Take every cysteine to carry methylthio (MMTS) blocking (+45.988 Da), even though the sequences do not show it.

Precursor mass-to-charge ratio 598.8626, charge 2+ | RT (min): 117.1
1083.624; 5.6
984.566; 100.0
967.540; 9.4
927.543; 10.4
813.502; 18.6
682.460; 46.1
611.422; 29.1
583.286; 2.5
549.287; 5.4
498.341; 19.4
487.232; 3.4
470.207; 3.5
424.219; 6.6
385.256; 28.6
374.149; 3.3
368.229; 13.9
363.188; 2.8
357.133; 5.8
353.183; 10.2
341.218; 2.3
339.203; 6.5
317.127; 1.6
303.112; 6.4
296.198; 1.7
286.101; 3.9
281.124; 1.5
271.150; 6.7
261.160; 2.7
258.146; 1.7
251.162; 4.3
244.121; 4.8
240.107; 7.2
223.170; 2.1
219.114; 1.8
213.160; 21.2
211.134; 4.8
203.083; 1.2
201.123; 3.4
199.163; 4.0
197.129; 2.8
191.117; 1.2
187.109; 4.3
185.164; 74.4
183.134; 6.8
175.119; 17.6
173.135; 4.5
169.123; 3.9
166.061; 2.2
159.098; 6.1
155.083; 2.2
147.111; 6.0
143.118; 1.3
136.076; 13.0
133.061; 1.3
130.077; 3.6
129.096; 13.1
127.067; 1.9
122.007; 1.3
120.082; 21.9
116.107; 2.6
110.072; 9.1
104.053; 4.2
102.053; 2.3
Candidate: LVGNMALLPIR
Confidence: 0.99
Elemental formula: C54H97N15O13S
Bonds covered: 8 of 10
Protein: Actin-related protein 2/3 complex subunit 3 (ARPC3, A0A8V1A3U0)
Position in protein: 15-25
Peak assignments:
m/z 104.05: M immonium
m/z 175.12: y1
m/z 185.16: a2
m/z 203.08: internal MA
m/z 213.16: b2
m/z 303.11: internal GNM
m/z 317.13: internal NMA
m/z 368.23: y3-NH3
m/z 374.15: internal GNMA
m/z 385.26: y3
m/z 498.34: y4
m/z 611.42: y5
m/z 682.46: y6
m/z 813.50: y7
m/z 927.54: y8
m/z 967.54: y9-NH3
m/z 984.57: y9

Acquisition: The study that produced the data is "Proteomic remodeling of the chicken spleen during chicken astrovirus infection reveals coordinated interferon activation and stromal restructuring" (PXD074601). Species sampled: Gallus gallus. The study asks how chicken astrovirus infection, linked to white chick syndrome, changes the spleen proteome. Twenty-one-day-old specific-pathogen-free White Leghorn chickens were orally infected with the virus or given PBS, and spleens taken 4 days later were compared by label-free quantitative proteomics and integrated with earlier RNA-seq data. Enzyme used for proteolysis: trypsin. Acquisition was done on Q Exactive.